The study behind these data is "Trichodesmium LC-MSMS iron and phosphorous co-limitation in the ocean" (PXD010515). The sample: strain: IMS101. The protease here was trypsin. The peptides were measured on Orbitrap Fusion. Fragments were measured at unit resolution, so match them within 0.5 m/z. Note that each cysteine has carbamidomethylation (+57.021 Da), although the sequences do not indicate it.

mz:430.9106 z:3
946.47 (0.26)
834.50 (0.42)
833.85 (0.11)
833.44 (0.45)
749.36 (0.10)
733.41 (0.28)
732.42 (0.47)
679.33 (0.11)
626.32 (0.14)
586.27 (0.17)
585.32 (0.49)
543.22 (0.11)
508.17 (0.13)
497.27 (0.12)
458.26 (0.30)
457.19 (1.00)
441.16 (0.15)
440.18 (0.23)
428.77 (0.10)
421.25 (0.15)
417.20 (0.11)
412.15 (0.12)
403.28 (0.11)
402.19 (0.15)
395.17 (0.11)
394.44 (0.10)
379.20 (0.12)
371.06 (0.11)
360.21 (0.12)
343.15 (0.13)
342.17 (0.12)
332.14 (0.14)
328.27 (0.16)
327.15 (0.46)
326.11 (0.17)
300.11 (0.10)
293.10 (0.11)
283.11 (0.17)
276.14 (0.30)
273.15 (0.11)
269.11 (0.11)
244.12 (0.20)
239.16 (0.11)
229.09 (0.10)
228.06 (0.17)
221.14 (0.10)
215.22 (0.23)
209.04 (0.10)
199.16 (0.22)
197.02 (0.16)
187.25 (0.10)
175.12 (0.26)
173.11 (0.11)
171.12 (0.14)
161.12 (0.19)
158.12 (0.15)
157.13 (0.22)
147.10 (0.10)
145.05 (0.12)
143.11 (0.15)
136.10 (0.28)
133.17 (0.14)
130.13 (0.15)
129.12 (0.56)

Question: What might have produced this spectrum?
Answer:
1. TSGVLTFKPGQR (firm, 99%)

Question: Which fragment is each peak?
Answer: {"175.12": "y1", "360.21": "y3", "457.19": "y4", "585.32": "y5", "732.42": "y6", "833.44": "y7", "417.20": "y7(2+)", "946.47": "y8", "157.13": "y1-18", "342.17": "y3-18", "343.15": "y3-17", "228.06": "b3-18", "327.15": "b4-18", "161.12": "a2", "440.18": "y4-17 or b5-18", "586.27": "y5+i", "733.41": "y6+i"}

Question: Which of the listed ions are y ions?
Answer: y1, y3, y4, y5, y6, y7 and y8.

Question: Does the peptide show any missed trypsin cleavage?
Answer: There are none.

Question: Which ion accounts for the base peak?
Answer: m/z 457.19 is due to y4, that is, the last 4 residues (PGQR), charge 1+.

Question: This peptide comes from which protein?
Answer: Na-Ca exchanger/integrin-beta4 (Tery_1906, Q114B3), residues 1564 to 1575.